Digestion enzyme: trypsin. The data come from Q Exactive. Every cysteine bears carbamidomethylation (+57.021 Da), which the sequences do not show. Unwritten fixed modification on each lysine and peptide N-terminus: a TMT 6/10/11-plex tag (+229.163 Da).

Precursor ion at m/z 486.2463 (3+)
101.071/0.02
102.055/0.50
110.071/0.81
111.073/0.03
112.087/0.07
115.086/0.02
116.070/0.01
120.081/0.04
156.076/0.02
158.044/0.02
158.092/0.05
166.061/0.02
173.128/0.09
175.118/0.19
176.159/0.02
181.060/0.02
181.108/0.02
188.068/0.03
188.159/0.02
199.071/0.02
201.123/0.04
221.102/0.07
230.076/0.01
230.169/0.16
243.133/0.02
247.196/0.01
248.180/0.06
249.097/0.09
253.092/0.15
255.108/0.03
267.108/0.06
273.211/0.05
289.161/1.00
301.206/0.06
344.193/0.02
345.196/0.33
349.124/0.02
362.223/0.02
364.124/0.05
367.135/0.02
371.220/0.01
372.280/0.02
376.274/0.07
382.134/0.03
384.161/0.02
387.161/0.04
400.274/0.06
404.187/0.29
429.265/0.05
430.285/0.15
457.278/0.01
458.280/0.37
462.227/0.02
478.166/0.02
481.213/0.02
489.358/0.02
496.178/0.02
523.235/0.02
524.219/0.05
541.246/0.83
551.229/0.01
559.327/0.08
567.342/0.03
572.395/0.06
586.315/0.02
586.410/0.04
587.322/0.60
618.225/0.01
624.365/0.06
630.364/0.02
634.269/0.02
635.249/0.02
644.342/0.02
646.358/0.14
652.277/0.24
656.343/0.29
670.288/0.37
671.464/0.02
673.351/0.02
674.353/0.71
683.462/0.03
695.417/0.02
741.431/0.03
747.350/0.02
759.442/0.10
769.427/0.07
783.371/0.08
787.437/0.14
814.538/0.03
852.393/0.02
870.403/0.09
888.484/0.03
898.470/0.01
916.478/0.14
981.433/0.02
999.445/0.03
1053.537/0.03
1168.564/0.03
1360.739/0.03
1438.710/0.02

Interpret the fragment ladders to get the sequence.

Since the precursor at m/z 486.2463 has charge 3+, its neutral mass is 1455.717 Da.

With water plus a proton (19.018) as the starting point, the y ladder from the C-terminus reads:
y1 175.118: +156.100 = R
y2 289.161: +114.043 = N
y3 404.187: +115.026 = D
y4 541.246: +137.059 = H
y5 670.288: +129.042 = E
y6 783.371: +113.083 = L/I
y7 870.403: +87.032 = S
y8 999.445: +129.042 = E
Going from the last y ion to the whole peptide (MH+): 457.28 = a gap (could be D + L/I, or E + V, after taking off the terminal +229.16, in either order)

Reading the b ions from the N-terminus, with a proton (1.007) as the start:
b1 345.196: +344.189 = D with the terminal +229.16
b2 458.280: +113.084 = L/I
b3 587.322: +129.042 = E
b4 674.353: +87.031 = S
b5 787.437: +113.084 = L/I
b6 916.478: +129.041 = E
b7 1053.537: +137.059 = H
b8 1168.564: +115.027 = D
Delta mass, final b ion to full peptide (MH+ minus water): 270.15 = a gap (could be N + R, in either order)

The peptide in the match is DIESLEHDNR, at 1455.716 Da by calculation. Caveat: nothing in these steps tells L from I.

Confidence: high
Identified fragments: y1 at 175.118, y2 at 289.161, y3 at 404.187, y4 at 541.246, y5 at 670.288, y6 at 783.371, y7 at 870.403, y8 at 999.445, b1 at 345.196, b2 at 458.280, b3 at 587.322, b4 at 674.353, b5 at 787.437, b6 at 916.478, b7 at 1053.537, b8 at 1168.564, y1-NH3 at 158.092, y3-NH3 at 387.161, y4-H2O at 523.235, y4-NH3 at 524.219, y5-H2O at 652.277, y7-H2O at 852.393, y8-H2O at 981.433, b4-H2O at 656.343, b5-H2O at 769.427, b6-H2O at 898.470, a2 at 430.285, a3 at 559.327, a4 at 646.358, a5 at 759.442, a6 at 888.484, SL-CO internal at 173.128, SL internal at 201.123, DN internal at 230.076, IE internal at 243.133, EH-H2O internal at 249.097, HD internal at 253.092, EH internal at 267.108, EHD-H2O internal at 364.124, HDN internal at 367.135, EHD internal at 382.134, EHDN internal at 496.178, E immonium at 102.055, H immonium at 110.071, R-NH3 immonium at 112.087, tag ion at 230.169, H immonium iso1 at 111.073